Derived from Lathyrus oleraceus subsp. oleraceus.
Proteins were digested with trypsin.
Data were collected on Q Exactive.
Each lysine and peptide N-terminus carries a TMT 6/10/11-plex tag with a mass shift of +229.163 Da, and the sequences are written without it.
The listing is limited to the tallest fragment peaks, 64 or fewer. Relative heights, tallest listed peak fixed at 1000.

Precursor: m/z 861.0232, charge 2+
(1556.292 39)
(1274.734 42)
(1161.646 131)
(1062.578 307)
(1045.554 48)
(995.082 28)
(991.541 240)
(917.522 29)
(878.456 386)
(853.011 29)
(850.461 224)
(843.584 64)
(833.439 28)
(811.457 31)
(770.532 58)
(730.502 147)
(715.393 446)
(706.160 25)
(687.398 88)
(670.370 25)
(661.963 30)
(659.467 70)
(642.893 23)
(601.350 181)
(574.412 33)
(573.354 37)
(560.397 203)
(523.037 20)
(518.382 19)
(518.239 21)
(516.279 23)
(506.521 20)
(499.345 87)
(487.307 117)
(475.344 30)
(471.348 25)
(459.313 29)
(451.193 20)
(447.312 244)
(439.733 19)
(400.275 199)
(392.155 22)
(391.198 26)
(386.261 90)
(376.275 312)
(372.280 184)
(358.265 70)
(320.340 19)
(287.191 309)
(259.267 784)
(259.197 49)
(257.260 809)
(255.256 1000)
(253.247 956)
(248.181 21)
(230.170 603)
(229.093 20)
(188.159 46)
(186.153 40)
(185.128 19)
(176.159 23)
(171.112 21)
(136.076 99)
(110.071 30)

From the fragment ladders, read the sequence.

The precursor m/z of 861.0232 at charge 2+ translates to a neutral mass of 1720.032 Da.

y-ion series, C-terminus onward, starting at 19.018 (water plus a proton):
y1 376.275: +357.257 = K(+229.16)
y2 447.312: +71.037 = A
y3 560.397: +113.085 = L/I
y4 659.467: +99.070 = V
y5 730.502: +71.035 = A
y6 843.584: +113.082 = L/I
How far from the last y ion to MH+? 877.46 = a stretch of undetermined residues

b-ion ladder, read starting at the N-terminus, from a single proton (1.007):
b1 287.191: +286.184 = G with the terminal +229.16
b2 400.275: +113.084 = L/I
b3 487.307: +87.032 = S
b4 601.350: +114.043 = N
b5 715.393: +114.043 = N
b6 878.456: +163.063 = Y
b7 991.541: +113.085 = L/I
b8 1062.578: +71.037 = A
b9 1161.646: +99.068 = V
b10 1274.734: +113.088 = L/I
Delta mass, final b ion to full peptide (MH+ minus water): 428.29 = a gap that could be A + K(+229.16)

Record: peptide GISNNYIAVLAK, matched; mass 1720.029 Da, calculated. Caveat: nothing in these steps tells L from I.

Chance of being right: 0.99
Assigned peaks:
376.275 y1+
447.312 y2+
560.397 y3+
659.467 y4+
730.502 y5+
843.584 y6+
287.191 b1+
400.275 b2+
487.307 b3+
601.350 b4+
715.393 b5+
878.456 b6+
991.541 b7+
1062.578 b8+
1161.646 b9+
1274.734 b10+
358.265 y1-H2O+
1045.554 b8-NH3+
259.197 a1+
372.280 a2+
459.313 a3+
573.354 a4+
687.398 a5+
850.461 a6+
171.112 int AV
185.128 int IA
229.093 int NN
391.198 int NYI
392.155 int NNY
136.076 imm. Y
230.170 tag ion